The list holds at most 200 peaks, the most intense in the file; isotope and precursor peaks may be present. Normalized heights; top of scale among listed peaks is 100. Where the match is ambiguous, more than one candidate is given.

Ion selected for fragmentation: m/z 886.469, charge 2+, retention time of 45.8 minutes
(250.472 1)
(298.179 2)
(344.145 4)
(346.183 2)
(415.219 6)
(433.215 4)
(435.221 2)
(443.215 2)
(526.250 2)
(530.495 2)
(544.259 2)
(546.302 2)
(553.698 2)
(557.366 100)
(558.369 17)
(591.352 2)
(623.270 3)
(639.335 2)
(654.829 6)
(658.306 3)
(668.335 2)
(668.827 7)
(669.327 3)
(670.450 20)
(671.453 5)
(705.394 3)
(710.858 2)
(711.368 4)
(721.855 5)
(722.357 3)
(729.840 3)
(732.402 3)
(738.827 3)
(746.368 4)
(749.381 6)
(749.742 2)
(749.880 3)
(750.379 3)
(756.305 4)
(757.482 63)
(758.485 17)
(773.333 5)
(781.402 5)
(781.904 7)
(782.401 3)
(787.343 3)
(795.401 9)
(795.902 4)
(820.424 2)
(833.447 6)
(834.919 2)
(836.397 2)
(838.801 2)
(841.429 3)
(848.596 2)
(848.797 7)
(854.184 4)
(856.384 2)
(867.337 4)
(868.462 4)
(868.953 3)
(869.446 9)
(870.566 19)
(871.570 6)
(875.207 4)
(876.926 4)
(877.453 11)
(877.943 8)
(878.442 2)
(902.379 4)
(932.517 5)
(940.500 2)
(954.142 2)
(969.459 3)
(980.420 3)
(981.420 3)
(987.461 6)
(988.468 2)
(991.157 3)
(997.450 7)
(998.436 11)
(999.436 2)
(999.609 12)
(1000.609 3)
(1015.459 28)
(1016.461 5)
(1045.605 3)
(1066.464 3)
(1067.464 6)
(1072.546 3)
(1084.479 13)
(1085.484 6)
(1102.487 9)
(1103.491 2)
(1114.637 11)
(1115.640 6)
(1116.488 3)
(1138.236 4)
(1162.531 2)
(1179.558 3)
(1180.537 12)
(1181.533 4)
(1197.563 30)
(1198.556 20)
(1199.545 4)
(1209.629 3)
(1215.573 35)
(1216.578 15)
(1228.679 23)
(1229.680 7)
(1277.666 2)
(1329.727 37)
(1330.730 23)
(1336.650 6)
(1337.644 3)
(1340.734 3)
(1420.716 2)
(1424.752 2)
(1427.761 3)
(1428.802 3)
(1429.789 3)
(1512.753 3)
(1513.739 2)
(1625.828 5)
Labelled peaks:
mz,ion
557.37,y5
757.48,y7
1329.73,y12
1215.57,b11
1197.56,b11-H2O
1015.46,b9
1228.68,y11
1330.73,y12+i
1198.56,b11-H2O+i
670.45,y6
870.57,y8
558.37,y5+i
758.49,y7+i
1216.58,b11+i
1084.48,b10-H2O
999.61,y9
1114.64,y10
998.44,b9-NH3
1102.49,b10
1229.68,y11+i
997.45,b9-H2O
1115.64,y10+i
1085.48,b10-H2O+i
415.22,a4
871.57,y8+i
987.46,a9
1625.83,b15
1016.46,b9+i
671.45,y6+i
773.33,b7
344.15,b3
756.31,b7-NH3
902.38,b8
1428.80,y13
1000.61,y9+i
658.31,b6
1512.75,b14
988.47,a9+i
1103.49,b10+i
526.25,b5-H2O
999.44,b9-NH3+i
443.22,b4
544.26,b5
298.18,int(SLP)
Ranking:
- IDDVTNDEISLPSLLK: 0.99
Modifications: none; Explained intensity: 67%; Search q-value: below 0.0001; Neutral mass: 1770.923 Da

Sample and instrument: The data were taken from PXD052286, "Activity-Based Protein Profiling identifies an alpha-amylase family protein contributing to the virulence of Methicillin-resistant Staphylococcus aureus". This one is from Staphylococcus aureus. Activity-based protein profiling was used to find active retaining glycosidases in methicillin-resistant Staphylococcus aureus as possible drug targets. Live USA300 JE2 cells were labelled with a cocktail of three biotinylated glycosidase probes or with DMSO vehicle, in three biological replicates, and the probe-bound proteins were enriched on streptavidin and identified by LC-MS/MS. Candidate enzymes were then tested by CRISPRi silencing for growth, biofilm formation and virulence. Recorded for this sample: strain: USA300 JE2; material: cells; medium: tryptic soy agar with 100 mM MgCl2; time: 24 h growth; extract: streptavidin enrichment of probe-labelled proteins. Proteins were proteolysed with trypsin. The mass spectrometer used was LTQ Orbitrap, with CID as the fragmentation method.